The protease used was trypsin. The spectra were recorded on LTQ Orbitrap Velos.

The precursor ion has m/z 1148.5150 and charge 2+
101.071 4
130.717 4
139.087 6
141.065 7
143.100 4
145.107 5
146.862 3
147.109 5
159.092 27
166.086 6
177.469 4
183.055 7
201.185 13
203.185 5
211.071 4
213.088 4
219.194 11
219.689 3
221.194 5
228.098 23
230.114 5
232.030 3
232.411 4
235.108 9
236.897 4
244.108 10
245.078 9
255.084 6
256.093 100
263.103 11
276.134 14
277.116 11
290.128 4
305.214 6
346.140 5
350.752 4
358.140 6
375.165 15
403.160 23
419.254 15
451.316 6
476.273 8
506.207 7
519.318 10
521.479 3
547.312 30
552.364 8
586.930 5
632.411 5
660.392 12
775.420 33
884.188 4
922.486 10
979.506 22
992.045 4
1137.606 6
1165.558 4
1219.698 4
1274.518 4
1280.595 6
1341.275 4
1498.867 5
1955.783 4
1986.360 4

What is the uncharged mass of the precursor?
2295.015 Da, from (m/z − 1.00728) × 2.

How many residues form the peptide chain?
The peptide has 17 residues.

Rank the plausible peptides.
(itraq8)-NGAIDFGWDTFDEETQF
Estimated probability: 99%

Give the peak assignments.
101.071 [Q immonium], 159.092 [W immonium], 166.086 [y1], 276.134 [y2-H2O], 277.116 [y2-NH3], 403.160 [int. WDT], 419.254 [b1], 476.273 [b2], 519.318 [a3], 547.312 [b3], 660.392 [b4], 775.420 [b5], 922.486 [b6], 979.506 [b7]

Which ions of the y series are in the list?
y1.